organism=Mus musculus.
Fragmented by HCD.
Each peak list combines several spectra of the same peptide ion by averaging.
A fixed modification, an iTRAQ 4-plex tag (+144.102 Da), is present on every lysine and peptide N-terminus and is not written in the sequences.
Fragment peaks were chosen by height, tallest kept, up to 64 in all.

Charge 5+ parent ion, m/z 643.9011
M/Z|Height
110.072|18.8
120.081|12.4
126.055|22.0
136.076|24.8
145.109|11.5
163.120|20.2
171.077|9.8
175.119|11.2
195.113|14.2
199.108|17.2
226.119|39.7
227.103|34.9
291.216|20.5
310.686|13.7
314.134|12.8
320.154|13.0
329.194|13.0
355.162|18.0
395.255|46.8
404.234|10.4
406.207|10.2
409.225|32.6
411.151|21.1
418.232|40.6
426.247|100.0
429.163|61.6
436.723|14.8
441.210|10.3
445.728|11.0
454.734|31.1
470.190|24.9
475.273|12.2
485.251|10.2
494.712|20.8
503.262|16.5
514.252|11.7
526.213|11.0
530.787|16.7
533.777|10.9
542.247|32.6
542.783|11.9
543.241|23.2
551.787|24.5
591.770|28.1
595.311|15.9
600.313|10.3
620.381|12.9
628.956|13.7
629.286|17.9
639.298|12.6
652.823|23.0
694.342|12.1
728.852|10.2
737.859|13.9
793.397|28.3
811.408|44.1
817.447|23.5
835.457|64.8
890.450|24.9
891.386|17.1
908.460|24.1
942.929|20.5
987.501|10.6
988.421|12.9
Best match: IHPQSQPQEDTS(ph)PESDIPPPPNSSPPGR
Probability correct: 0.50
Alternative assignments: IHPQSQPQEDT(ph)SPESDIPPPPNSSPPGR - 0.20; IHPQSQPQEDTSPESDIPPPPNSS(ph)PPGR - 0.15; IHPQSQPQEDTSPES(ph)DIPPPPNSSPPGR - 0.05
These differ only in where the modification sits.
Protein's organism: Mus musculus
Explained peaks (top candidate): 426.247 [y4], 835.457 [b6], 429.163 [int. PESD], 395.255 [b2], 811.408 [y8], 418.232 [b6(2+)], 226.119 [int. PQ], 227.103 [int. PE], 409.225 [y4-NH3], 542.247 [int. PESDI], 454.734 [y9(2+)], 793.397 [y8-H2O], 470.190 [int. PQED], 890.450 [y9-H2O], 551.787 [y11(2+)], 908.460 [y9], 817.447 [b6-H2O], 652.823 [b10(2+)], 110.072 [immonium H], 355.162 [int. PQE], 199.108 [int. PE-CO], 891.386 [b14-NH3(2+)], 530.787 [b8(2+)], 503.262 [y10(2+)], 595.311 [b9(2+)], 195.113 [int. PP], 737.859 [b12-H3PO4(2+)], 310.686 [b4(2+)], 329.194 [y3], 314.134 [int. PES], 639.298 [int. PESDIP], 694.342 [b11-H2O(2+)], 542.783 [y11-H2O(2+)], 145.109 [whole tag], 175.119 [y1], 445.728 [y9-H2O(2+)], 987.501 [y10-H2O], 441.210 [int. PQSQ], 600.313 [y6], 406.207 [y8(2+)]